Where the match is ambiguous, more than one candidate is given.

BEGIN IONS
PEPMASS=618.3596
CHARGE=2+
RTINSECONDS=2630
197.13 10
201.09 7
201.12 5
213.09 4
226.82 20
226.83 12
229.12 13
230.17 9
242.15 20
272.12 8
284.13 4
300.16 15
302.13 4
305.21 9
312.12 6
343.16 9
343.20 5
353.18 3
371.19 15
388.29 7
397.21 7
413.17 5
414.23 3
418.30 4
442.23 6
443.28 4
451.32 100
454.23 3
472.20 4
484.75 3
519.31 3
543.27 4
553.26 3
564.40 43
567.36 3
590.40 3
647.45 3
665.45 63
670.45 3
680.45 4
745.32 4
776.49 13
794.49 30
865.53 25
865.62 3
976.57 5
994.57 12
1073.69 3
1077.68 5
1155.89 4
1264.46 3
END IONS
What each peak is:
451.32	y1 +K(+304.21)
564.40	y2 +L
665.45	y3 +T
794.49	y4 +E
865.53	y5 +A
994.57	y6 +E
242.15	b3 +AAV
371.19	b4 +E
442.23	b5 +A
647.45	y3-18
776.49	y4-18
976.57	y6-18
353.18	b4-18
553.26	b6-18
343.20	a4
414.23	a5
201.09	int EA
201.12	int VE-28
229.12	int VE
284.13	int AET-18
300.16	int AVE
302.13	int AET
305.21	whole tag
Shortlist: {"AAVEAETLK(+304.21)": 0.99}
Modifications: a TMTpro tag on K9 | Elemental formula: C48[13C]7H95N11[15N]2O18 | Calculated mass: 1234.7094 Da | Error: -3.8 ppm | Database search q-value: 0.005 | Measured neutral mass: 1234.705 Da | Order not shown by the fragments: A1-V3

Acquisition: Peptides were produced with trypsin as the protease. Spectrometer: Orbitrap Fusion Lumos.